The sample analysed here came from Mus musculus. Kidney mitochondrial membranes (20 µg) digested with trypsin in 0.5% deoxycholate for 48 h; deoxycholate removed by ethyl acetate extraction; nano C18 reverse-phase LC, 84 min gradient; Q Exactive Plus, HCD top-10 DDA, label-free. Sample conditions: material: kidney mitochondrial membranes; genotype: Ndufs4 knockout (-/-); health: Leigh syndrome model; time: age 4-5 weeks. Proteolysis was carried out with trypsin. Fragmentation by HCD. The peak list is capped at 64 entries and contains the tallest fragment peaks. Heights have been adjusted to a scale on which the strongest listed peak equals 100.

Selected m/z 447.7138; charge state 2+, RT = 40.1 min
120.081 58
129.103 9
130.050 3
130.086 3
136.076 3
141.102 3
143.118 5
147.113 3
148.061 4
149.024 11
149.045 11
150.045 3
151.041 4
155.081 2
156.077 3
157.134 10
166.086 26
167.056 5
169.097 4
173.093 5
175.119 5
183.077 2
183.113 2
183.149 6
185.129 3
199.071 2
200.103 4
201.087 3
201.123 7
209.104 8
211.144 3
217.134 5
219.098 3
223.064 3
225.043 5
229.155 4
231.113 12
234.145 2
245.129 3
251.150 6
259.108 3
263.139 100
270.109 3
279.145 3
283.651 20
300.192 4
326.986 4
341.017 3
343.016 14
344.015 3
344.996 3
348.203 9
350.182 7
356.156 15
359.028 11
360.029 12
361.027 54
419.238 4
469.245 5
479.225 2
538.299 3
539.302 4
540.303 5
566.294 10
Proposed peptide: unassigned